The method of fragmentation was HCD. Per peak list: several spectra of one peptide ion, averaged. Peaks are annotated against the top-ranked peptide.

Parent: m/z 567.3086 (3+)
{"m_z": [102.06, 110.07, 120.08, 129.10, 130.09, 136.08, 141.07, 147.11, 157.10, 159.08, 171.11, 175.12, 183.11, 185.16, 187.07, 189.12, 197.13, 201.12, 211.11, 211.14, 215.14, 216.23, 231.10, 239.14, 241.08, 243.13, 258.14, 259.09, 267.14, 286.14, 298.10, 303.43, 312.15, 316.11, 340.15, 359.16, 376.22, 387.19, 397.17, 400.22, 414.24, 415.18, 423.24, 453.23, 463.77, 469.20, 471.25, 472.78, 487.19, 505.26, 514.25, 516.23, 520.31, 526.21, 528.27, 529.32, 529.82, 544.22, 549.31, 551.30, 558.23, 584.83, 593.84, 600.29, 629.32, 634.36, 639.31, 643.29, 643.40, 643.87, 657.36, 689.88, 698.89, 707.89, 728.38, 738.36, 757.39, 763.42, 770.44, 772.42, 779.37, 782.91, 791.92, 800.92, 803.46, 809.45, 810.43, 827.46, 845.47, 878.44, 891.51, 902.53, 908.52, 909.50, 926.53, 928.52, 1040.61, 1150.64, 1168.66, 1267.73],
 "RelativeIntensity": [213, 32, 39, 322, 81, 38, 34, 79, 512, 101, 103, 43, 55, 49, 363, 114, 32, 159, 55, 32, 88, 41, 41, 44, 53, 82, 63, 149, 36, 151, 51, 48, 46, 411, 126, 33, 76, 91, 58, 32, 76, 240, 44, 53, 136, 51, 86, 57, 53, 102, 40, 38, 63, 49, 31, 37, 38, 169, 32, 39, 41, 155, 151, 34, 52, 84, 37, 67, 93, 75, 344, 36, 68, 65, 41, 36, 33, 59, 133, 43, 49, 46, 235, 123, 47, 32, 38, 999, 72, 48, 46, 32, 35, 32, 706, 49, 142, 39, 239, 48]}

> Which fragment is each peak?
147.11 (y1) | 376.22 (y3) | 505.26 (y4) | 845.47 (y7) | 423.24 (y7++) | 472.78 (y8++) | 529.32 (y9++) | 593.84 (y10++) | 707.89 (y12++) | 772.42 (y13++) | 800.92 (y14++) | 157.10 (b2) | 286.14 (b3) | 415.18 (b4) | 514.25 (b5) | 643.29 (b6) | 130.09 (y1-NH3) | 657.36 (y5-H2O) | 770.44 (y6-H2O) | 827.46 (y7-H2O) | 414.24 (y7-H2O++) | 926.53 (y8-H2O) | 463.77 (y8-H2O++) | 1040.61 (y9-NH3) | 520.31 (y9-H2O++) | 1168.66 (y10-H2O) | 584.83 (y10-H2O++) | 1267.73 (y11-H2O) | 634.36 (y11-H2O++) | 698.89 (y12-H2O++) | 763.42 (y13-H2O++) | 791.92 (y14-H2O++) | 397.17 (b4-H2O) | 738.36 (b7-H2O) | 129.10 (a2) | 258.14 (a3) | 387.19 (a4) | 159.08 (internal GE-CO) | 171.11 (internal GI) | 187.07 (internal GE) | 215.14 (internal EI-CO) | 231.10 (internal ET) | 241.08 (internal EE-H2O) | 243.13 (internal EI) | 259.09 (internal EE) | 298.10 (internal GEE-H2O) | 316.11 (internal GEE) | 359.16 (internal ETQ) | 471.25 (internal EVEI) | 102.06 (E immonium) | 529.82 (y9++ M+1)

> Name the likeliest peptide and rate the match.
VGEEVEIVGIK[Acetyl]ETQK
Match confidence: 99%

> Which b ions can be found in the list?
b2, b3, b4, b5 and b6.

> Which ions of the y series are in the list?
y1, y3, y4, y7, y8, y9, y10, y12, y13 and y14.